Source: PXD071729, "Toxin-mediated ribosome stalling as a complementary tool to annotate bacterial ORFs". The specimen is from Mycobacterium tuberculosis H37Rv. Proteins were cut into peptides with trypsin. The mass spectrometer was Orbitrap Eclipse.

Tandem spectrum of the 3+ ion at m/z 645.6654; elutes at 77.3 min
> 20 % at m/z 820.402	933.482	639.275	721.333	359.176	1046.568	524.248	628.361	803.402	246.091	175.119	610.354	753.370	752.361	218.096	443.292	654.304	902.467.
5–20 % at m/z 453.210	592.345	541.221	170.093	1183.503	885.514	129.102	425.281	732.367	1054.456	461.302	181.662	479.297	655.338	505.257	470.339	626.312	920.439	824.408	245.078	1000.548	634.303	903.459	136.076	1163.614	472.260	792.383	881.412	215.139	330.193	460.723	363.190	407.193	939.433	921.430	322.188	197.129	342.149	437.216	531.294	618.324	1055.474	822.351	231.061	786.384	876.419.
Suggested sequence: NQANHVQQLVANSENLR
Confidence in the match: 90%
Formula: C79H131N29O28
Matched intensity: 13%
Backbone bonds with an ion: 9 of 16
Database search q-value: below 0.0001
Protein match: Cyclopropane mycolic acid synthase 1 (cmaA1, P9WPB7)
Taxon: Mycobacterium tuberculosis
Measured neutral mass: 1933.974 Da
Order not fixed by the main ion series: N1-Q7, E14-N15
Fragment ions: 803.402 y7, 175.119 y1, 902.467 y8, 732.367 y6, 920.439 b8, 824.408 b15^2, 792.383 b7, 460.723 b8^2, 531.294 y4, 618.324 y5, 786.384 y7-NH3
Likely also present: NMLLVSEC[Carbamidomethyl]VAR (2+, m/z 646.33): 246.091 b2, 359.176 b3, 472.260 b4, 505.257 y4, 634.303 y5, 721.333 y6, 820.402 y7, 933.482 y8, 1046.568 y9